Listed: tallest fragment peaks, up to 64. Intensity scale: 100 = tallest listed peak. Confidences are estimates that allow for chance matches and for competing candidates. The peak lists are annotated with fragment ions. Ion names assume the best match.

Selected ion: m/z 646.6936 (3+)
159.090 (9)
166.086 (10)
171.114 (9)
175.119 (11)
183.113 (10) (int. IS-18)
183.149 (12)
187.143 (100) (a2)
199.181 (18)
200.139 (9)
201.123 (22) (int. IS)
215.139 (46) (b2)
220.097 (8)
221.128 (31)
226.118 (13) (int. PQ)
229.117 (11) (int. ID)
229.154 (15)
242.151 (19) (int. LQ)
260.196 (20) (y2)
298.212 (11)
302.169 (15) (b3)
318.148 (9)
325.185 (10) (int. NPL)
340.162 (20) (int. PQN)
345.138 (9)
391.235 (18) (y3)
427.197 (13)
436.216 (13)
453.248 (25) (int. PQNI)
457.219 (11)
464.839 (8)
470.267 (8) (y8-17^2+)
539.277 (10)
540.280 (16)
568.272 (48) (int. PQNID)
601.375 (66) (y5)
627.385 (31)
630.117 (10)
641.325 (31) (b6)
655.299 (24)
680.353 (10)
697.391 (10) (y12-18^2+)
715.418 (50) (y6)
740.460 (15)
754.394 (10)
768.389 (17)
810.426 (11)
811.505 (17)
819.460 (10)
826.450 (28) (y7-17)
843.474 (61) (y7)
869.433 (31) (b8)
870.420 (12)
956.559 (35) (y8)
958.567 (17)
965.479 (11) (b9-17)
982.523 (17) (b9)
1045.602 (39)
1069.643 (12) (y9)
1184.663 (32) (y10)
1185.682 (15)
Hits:
1. TISPQNIDILQNPLMIK, probability 0.99
Modifications: none; Calculated monoisotopic mass: 1937.0656 Da; Explained intensity: 62%; Cleavages seen: 11 of 16; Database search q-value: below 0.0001; Organism: Cricetulus griseus; Precursor neutral mass: 1937.059 Da

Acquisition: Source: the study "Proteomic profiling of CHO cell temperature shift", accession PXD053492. The sample analysed here came from Cricetulus griseus. Experimental condition: strain: CHO-K1 (monoclonal antibody producing); material: cells; medium: SFM-II; treatment: temperature shift to 31 °C. For digestion, trypsin was used. Fragmentation by HCD; spectra measured on Orbitrap Eclipse.